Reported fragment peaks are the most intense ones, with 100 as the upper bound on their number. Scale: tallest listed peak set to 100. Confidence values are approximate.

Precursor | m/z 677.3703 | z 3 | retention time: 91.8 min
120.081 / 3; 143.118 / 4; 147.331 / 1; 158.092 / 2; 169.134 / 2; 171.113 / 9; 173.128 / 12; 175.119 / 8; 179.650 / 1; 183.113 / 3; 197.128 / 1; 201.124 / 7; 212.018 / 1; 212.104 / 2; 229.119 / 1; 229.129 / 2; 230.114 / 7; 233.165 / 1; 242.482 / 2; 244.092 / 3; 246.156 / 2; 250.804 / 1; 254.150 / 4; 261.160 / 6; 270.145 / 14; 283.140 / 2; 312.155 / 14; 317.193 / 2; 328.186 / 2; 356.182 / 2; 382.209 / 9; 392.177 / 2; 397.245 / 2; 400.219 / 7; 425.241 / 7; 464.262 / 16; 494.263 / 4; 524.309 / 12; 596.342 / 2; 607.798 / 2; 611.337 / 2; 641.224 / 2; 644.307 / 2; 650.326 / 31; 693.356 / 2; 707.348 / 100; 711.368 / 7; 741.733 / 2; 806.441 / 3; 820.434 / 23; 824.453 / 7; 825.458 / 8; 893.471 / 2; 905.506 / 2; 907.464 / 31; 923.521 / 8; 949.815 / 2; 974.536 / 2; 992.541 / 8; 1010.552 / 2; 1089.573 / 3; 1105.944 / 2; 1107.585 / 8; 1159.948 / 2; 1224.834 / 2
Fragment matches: 120.081 [Imm-F]; 143.118 [a2]; 158.092 [y1-NH3]; 169.134 [PV-CO internal]; 171.113 [b2]; 173.128 [SL-CO internal]; 175.119 [y1]; 183.113 [SL-H2O internal]; 197.128 [PV internal]; 201.124 [SL internal]; 212.104 [TQ-H2O internal]; 229.119 [DL internal]; 229.129 [y2-NH3]; 230.114 [TQ internal]; 244.092 [GGE internal]; 246.156 [y2]; 254.150 [b3-H2O]; 312.155 [PVD internal]; 317.193 [y3]; 328.186 [VDL internal]; 382.209 [b4-H2O]; 400.219 [b4]; 425.241 [PVDL internal]; 464.262 [y4]; 524.309 [PVDLV internal]; 596.342 [b6]; 611.337 [PVDLVS internal]; 650.326 [y6]; 693.356 [b7-H2O]; 707.348 [y7]; 711.368 [b7]; 806.441 [b8-H2O]; 820.434 [y8]; 824.453 [b8]; 905.506 [b9-H2O]; 907.464 [y9]; 923.521 [b9]; 992.541 [b10-H2O]; 1010.552 [b10]; 1089.573 [y11-H2O]; 1107.585 [y11]
Best hit: VATQPVDLVSLSLGGEFAAR (very high, 99%)
PTMs: none
Calculated monoisotopic mass: 2029.0844 Da
Precursor mass error: +2.3 ppm
Backbone bonds with an ion: 15 of 19
Protein match: Alpha/beta hydrolase (THSYN_32185, A0A2K8UK89)
Organism: Candidatus Thiodictyon
Residues the ladder does not order: V1-A2, T3-Q4, P5-V6, G15-E16

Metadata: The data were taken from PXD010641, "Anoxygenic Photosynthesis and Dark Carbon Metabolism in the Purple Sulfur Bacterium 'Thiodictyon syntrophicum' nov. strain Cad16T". The sample originates from Candidatus Thiodictyon syntrophicum str. Cad16. Sample details: strain: Cad16T; genome: GCA_002813775.1; material: cells from in situ dialysis bag culture; medium: autotrophic Pfennig's medium II; setting: Lake Cadagno chemocline, in situ. Digestion of the proteins employed trypsin. Fragmentation was carried out by HCD, with Q Exactive as the instrument.